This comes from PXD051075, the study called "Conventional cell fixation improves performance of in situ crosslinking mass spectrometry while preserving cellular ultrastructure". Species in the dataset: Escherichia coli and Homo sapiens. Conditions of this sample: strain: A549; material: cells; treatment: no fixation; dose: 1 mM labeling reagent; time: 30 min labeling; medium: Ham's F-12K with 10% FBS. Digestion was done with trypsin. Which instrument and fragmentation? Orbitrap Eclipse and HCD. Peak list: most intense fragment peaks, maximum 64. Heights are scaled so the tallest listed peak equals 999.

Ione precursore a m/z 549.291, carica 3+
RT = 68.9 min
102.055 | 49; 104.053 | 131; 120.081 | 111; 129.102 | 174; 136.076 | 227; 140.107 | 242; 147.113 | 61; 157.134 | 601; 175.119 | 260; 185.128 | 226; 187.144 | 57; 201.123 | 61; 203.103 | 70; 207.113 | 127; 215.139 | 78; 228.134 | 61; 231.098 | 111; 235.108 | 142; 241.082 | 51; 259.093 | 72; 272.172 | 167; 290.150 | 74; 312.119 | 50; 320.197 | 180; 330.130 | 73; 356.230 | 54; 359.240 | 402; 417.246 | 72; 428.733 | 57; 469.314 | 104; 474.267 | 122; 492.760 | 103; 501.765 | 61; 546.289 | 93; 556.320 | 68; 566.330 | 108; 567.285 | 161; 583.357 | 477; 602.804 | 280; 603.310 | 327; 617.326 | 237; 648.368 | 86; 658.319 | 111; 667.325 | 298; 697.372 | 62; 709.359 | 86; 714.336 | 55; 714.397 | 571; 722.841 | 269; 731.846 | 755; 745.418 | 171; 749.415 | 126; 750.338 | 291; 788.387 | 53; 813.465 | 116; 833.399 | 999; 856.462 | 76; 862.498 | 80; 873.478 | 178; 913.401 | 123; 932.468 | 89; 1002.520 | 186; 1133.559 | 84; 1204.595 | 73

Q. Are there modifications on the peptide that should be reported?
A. Yes, this peptide has propionylation on K13.

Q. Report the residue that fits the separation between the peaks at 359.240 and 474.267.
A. Delta = 115.027; match: aspartate (D) (residue mass 115.027).

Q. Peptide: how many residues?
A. It contains 14 residues.

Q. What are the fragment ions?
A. imm(E) (102.055) | imm(M) (104.053) | y1 (175.119) | int. GVA (228.134) | b4 (356.230) | y2 (359.240) | b5 (469.314) | y3 (474.267) | b6-NH3 (566.330) | b6 (583.357) | y4 (603.310) | b7-NH3 (697.372) | y5-H2O (714.336) | b7 (714.397) | b8 (813.465) | y6 (833.399) | y7 (932.468)

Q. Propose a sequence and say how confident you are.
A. KGVAINMVTEEDK[+56.0262]R
Estimated confidence: 90%